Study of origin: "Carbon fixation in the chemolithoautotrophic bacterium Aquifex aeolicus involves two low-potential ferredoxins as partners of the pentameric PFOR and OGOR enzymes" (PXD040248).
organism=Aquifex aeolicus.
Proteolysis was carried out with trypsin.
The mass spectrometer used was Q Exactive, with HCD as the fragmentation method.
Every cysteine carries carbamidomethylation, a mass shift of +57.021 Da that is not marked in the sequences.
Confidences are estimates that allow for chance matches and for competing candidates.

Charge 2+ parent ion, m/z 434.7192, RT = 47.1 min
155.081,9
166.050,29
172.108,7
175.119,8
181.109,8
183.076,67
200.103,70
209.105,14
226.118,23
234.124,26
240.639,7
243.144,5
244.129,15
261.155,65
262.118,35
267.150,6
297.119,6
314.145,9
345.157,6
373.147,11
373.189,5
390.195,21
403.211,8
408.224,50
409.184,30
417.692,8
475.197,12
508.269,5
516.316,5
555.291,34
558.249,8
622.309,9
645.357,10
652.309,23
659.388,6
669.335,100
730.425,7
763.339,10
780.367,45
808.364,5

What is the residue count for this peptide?
It contains 7 residues.

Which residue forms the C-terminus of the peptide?
Lysine, K.

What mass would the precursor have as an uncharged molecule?
That works out to 867.424 Da: (m/z − 1.00728) × 2.

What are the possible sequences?
AQNFFNK (prob. 99%)

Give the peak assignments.
y2+ = 261.155 | y3+ = 408.224 | y4+ = 555.291 | y5+ = 669.335 | b2+ = 200.103 | b3+ = 314.145 | y2-H2O+ = 243.144 | y2-NH3+ = 244.129 | y5-NH3+ = 652.309 | y6-NH3+ = 780.367 | b2-NH3+ = 183.076 | b3-NH3+ = 297.119 | a2+ = 172.108 | internal NF-CO = 234.124 | internal NF = 262.118 | internal NFF = 409.184

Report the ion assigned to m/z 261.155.
m/z 261.155, ion y2+, the last 2 residues (NK), charge 1+.

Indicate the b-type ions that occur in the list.
b2 and b3.

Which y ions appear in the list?
y2, y3, y4 and y5.